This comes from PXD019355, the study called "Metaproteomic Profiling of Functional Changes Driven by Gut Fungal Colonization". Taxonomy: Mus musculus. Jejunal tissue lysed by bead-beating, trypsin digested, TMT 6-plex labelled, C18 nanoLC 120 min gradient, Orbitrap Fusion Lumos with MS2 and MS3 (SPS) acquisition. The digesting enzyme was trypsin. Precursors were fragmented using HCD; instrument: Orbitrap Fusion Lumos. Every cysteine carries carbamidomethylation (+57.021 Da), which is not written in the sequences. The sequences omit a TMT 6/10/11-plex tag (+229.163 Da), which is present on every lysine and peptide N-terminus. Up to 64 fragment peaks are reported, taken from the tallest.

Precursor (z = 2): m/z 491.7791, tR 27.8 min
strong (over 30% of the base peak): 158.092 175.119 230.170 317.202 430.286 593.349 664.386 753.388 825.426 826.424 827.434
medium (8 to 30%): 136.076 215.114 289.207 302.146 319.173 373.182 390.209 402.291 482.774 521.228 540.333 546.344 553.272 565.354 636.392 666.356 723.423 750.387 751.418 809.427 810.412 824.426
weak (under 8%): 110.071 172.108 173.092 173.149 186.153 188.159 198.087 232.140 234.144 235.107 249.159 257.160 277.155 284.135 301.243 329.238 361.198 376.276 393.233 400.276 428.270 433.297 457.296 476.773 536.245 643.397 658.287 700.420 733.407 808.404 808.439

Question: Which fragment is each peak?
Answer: y1 (175.119); y2 (232.140); y3 (319.173); y4 (390.209); y5 (553.272); y6 (666.356); b1 (317.202); b2 (430.286); b3 (593.349); b4 (664.386); b5 (751.418); b6 (808.439); y1-NH3 (158.092); y2-NH3 (215.114); y3-NH3 (302.146); y4-NH3 (373.182); y5-NH3 (536.245); b5-H2O (733.407); a1 (289.207); a2 (402.291); a3 (565.354); a4 (636.392); a5 (723.423); precursor-H2O++ (482.774); int(YA) (235.107); int(LY-CO) (249.159); int(LY) (277.155); immonium Y (136.076); cleaved tag (230.170)

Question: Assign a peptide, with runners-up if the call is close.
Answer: SLYASGR, almost certain

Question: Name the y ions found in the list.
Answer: y1, y2, y3, y4, y5 and y6.

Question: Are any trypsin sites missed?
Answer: None were missed.

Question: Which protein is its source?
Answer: Actin, cytoplasmic 2 (Actg1, P63260), residues 141 to 147 (not unique: other genes encoding it, 7).

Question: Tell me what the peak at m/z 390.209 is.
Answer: You are looking at y4 at m/z 390.209, which corresponds to the last 4 residues (ASGR), charge 1+.